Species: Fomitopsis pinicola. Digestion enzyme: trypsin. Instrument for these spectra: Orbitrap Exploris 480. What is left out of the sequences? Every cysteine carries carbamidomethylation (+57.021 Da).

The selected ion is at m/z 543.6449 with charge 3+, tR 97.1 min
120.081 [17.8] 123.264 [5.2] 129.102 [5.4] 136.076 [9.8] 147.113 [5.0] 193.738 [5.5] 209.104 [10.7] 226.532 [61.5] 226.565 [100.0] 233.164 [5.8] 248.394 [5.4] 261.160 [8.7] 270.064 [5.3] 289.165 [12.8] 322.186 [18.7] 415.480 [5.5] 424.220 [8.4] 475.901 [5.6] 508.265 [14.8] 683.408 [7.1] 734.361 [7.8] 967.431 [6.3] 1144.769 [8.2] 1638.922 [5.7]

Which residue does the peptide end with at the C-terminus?
Lysine (K).

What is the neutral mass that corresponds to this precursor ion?
Evaluating 3 × (m/z − 1.00728) gives 1627.913 Da.

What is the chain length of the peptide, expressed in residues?
Peptide length = 13 residues.

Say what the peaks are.
| m/z | ion |
|---|---|
| 147.113 | y1 |
| 683.408 | y5 |
| 209.104 | b2 |
| 322.186 | b3 |
| 508.265 | b4 |
| 734.361 | b6 |
| 424.220 | b7^2+ |
| 129.102 | y1-H2O |
| 120.081 | imm. F |
| 136.076 | imm. Y |

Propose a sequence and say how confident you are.
AHLWPELVFLYIK (almost certain, 99%)

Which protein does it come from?
Clathrin heavy chain (DAEQUDRAFT_724880, A0A165RHC5, Daedalea quercina), residues 1361 to 1373 (shared; other genes: 1).